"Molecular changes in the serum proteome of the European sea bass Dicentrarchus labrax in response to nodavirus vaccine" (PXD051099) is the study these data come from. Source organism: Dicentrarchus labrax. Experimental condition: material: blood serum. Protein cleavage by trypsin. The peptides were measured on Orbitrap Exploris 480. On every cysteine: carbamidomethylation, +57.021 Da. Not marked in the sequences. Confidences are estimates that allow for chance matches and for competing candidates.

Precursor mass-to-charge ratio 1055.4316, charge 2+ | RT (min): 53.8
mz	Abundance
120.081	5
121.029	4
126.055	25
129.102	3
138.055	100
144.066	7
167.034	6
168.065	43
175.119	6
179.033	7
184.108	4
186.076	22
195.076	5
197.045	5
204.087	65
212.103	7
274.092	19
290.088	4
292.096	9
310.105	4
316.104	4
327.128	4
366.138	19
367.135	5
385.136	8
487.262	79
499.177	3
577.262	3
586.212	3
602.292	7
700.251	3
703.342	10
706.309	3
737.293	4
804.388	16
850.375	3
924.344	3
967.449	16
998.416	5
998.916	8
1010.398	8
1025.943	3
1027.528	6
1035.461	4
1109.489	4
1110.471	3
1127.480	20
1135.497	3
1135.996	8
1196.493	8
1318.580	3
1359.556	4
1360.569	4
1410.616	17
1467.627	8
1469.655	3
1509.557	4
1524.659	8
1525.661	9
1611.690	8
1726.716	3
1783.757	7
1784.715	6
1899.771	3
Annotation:
175.119 y1+
487.262 y4+
602.292 y5+
703.342 y6+
804.388 y7+
967.449 y8+
1127.480 y9+
1410.616 y11+
1467.627 y12+
1524.659 y13+
1611.690 y14+
1726.716 y15+
1783.757 y16+
998.416 y18++
212.103 b2+
327.128 b3+
499.177 b5+
586.212 b6+
700.251 b8+
1109.489 y9-H2O+
1110.471 y9-NH3+
195.076 b2-NH3+
310.105 b3-NH3+
366.138 b4-H2O+
184.108 a2+
385.136 internal-PDGD
998.916 y18++ isotope
1525.661 y13+ isotope
Leading candidate: NPDGDSGGPWCYTTDPNTR (near certain)
Elemental formula: C87H124N26O34S; Monoisotopic mass: 2108.8494 Da; Error: -0.4 ppm; Bond coverage: 15 of 18; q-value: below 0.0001; Organism: Dicentrarchus labrax; Precursor neutral mass: 2108.849 Da; Stretches of unproven order: P9-W10, P16-T18